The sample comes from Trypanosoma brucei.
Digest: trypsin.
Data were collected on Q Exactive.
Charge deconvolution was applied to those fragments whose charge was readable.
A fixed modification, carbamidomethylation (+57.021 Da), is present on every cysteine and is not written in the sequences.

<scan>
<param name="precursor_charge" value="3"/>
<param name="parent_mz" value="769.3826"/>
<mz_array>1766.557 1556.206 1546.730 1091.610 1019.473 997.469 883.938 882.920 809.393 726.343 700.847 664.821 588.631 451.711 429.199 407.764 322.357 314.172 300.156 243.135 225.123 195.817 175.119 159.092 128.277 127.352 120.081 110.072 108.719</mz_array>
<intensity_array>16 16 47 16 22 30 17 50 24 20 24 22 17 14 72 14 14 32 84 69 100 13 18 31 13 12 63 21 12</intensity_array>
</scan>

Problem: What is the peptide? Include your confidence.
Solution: (ac)-SLADIFAFAHATGHVFSTSER
Conf.: probable, 90%

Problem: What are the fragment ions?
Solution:
H immonium	110.072
F immonium	120.081
y1	175.119
b2-H2O	225.123
b2	243.135
int. LAD	300.156
b3	314.172
b4	429.199
y12^2+	664.821
y6	726.343
y15^2+	809.393
y16^2+	882.920
y14	1546.730

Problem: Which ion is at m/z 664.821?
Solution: Peak at m/z 664.821, assigned y12^2+: the last 12 residues (HATGHVFSTSER), charge 2+.

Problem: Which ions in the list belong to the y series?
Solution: y1, y6, y12, y14, y15 and y16.